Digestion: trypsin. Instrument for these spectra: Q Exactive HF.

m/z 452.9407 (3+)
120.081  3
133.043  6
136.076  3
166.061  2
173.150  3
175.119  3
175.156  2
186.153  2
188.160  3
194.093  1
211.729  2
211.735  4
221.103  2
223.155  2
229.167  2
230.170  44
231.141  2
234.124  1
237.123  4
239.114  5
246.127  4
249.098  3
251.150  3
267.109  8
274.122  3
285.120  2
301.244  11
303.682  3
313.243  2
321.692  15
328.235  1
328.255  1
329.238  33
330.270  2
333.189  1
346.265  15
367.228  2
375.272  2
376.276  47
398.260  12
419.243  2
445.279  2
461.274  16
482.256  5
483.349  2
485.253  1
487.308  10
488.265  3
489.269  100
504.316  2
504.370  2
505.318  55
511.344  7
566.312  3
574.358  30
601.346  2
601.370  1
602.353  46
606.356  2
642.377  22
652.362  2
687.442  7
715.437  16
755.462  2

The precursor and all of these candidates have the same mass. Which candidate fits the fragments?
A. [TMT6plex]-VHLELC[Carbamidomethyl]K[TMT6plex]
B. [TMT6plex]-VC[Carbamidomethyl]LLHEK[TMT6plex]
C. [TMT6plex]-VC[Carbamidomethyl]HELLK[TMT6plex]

B = [TMT6plex]-VC[Carbamidomethyl]LLHEK[TMT6plex].

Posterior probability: 99%
Peak identities: 133.043 -> Imm-C(cam); 223.155 -> int LH-CO; 230.170 -> intact tag; 239.114 -> int HE-CO; 246.127 -> int C[Carbamidomethyl]L-CO; 249.098 -> int HE-H2O; 251.150 -> int LH; 267.109 -> int HE; 274.122 -> int C[Carbamidomethyl]L; 301.244 -> a1; 321.692 -> y3(2+); 329.238 -> b1; 376.276 -> y1; 461.274 -> a2; 487.308 -> y2-H2O; 489.269 -> b2; 505.318 -> y2; 574.358 -> a3; 602.353 -> b3; 642.377 -> y3; 687.442 -> a4; 715.437 -> b4; 755.462 -> y4